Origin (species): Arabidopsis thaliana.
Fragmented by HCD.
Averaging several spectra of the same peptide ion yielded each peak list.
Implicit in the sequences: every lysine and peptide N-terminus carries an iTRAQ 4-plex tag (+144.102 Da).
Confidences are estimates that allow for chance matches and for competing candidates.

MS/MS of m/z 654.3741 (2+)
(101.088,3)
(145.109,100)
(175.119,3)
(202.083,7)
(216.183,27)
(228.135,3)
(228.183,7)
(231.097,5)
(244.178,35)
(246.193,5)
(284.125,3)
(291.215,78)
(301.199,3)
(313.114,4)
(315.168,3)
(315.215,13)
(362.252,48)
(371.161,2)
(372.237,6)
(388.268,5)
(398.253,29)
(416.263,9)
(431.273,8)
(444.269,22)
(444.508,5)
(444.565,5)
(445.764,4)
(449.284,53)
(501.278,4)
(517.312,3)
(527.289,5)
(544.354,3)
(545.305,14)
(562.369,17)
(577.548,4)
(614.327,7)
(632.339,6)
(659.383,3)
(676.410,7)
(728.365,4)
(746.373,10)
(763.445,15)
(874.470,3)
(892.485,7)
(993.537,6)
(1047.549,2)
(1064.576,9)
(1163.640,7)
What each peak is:
- 291.215: y(1) +K
- 362.252: y(2) +A
- 449.284: y(3) +S
- 562.369: y(4) +L
- 676.410: y(5) +N
- 763.445: y(6) +S
- 892.485: y(7) +E
- 993.537: y(8) +T
- 1064.576: y(9) +A
- 244.178: b(1) +V
- 315.215: b(2) +A
- 416.263: b(3) +T
- 545.305: b(4) +E
- 632.339: b(5) +S
- 431.273: y(3)-H2O
- 544.354: y(4)-H2O
- 659.383: y(5)-NH3
- 874.470: y(7)-H2O
- 1047.549: y(9)-NH3
- 398.253: b(3)-H2O
- 614.327: b(5)-H2O
- 728.365: b(6)-H2O
- 216.183: a(1)
- 388.268: a(3)
- 517.312: a(4)
- 202.083: internal-SN
- 228.135: internal-NL
- 231.097: internal-TE
- 315.168: internal-SNL
- 145.109: whole tag
ID: VATESNLSAK, probability 99%
Modifications: only the fixed ones | Elemental formula: C50[13C]6H98N14[15N]2O19 | Matched intensity: 84% | Order not fixed by the main ion series: none